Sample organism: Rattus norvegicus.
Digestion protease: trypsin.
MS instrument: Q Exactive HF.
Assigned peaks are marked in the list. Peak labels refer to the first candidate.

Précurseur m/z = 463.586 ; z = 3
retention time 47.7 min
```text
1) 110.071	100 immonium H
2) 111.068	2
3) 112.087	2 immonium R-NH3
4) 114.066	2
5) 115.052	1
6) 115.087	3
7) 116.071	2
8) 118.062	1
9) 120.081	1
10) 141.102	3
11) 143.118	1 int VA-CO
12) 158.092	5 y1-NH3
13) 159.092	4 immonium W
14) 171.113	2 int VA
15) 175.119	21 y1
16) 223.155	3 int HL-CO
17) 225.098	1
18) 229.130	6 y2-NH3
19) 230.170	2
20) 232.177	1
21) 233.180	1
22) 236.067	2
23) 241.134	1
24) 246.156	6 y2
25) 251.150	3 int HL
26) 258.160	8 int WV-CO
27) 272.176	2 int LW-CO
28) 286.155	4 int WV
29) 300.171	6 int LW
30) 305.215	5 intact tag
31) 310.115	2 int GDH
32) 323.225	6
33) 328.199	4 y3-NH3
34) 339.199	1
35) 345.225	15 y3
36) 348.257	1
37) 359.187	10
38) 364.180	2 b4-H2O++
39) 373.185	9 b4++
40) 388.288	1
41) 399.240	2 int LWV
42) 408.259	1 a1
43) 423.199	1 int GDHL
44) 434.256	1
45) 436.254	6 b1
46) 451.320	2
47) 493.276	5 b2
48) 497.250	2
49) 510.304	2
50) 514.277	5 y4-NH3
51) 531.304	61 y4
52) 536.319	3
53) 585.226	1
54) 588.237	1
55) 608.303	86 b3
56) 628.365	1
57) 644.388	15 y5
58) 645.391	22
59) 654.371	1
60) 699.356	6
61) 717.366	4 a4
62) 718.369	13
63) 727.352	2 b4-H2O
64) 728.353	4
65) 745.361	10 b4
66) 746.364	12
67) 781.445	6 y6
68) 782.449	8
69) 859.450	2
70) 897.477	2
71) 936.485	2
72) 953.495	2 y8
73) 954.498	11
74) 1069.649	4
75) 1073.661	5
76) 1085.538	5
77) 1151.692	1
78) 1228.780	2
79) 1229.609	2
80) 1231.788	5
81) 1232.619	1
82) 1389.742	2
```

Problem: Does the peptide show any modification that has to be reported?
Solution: Yes, a TMTpro tag on the N-terminus.

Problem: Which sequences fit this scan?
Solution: (tmtpro)-MGDHLWVAR, 99%

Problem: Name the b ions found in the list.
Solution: b1, b2, b3 and b4.

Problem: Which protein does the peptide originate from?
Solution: Glutamine synthetase (Glul, P09606), residues 214 to 222.

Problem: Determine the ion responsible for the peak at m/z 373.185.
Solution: m/z 373.185 is b4++: the first 4 residues (MGDH), charge 2+.

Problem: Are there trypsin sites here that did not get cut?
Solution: Count: 0.